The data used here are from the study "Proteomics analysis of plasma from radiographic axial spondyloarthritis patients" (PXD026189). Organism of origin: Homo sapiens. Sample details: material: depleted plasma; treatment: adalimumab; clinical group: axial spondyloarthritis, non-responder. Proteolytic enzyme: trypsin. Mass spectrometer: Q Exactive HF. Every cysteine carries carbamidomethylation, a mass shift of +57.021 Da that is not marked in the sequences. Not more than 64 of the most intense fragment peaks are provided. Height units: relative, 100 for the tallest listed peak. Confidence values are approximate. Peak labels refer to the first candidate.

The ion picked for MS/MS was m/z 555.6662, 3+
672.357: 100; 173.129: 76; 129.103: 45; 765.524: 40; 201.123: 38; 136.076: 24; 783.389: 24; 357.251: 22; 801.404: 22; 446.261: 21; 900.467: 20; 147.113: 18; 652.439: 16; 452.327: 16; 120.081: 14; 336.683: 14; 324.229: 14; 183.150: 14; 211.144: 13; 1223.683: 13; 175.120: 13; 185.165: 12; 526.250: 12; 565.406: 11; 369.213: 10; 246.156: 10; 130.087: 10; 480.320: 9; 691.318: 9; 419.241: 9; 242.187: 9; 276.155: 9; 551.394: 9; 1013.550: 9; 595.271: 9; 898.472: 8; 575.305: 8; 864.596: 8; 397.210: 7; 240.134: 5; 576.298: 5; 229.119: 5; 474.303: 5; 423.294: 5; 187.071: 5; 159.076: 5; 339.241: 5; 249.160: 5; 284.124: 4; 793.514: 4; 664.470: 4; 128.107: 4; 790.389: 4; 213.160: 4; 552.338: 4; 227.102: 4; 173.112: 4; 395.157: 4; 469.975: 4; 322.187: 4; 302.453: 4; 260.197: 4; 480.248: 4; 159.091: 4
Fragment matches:
y1+	147.113
y2+	276.155
y4+	446.261
y5+	575.305
y6+	672.357
y6++	336.683
y7+	801.404
y8+	900.467
y9+	1013.550
y11+	1223.683
b2+	201.123
b6+	652.439
b7+	765.524
b8+	864.596
y1-H2O+	129.103
y1-NH3+	130.087
y7-H2O+	783.389
a2+	173.129
int(EG-CO)	159.076
int(PL-CO)	183.150
int(VI-CO)	185.165
int(EG)	187.071
int(PL)	211.144
int(VI)	213.160
int(EP)	227.102
int(VE)	229.119
int(IK)	242.187
int(PEG)	284.124
int(PLL)	324.229
int(IKP)	339.241
int(PEGL)	397.210
int(PLLV)	423.294
int(IKPL)	452.327
int(PEGLE)	526.250
int(PLLVE)	552.338
Interpretation: TVIKPLLVEPEGLEK (secure, 99%)
Modifications: none
Theoretical neutral mass: 1663.9760 Da
Precursor mass error: +0.4 ppm
Explained intensity: 74%
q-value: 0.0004
Residues whose order the peaks leave open: T1-V2, I3-K4, P5-L6, G12-L13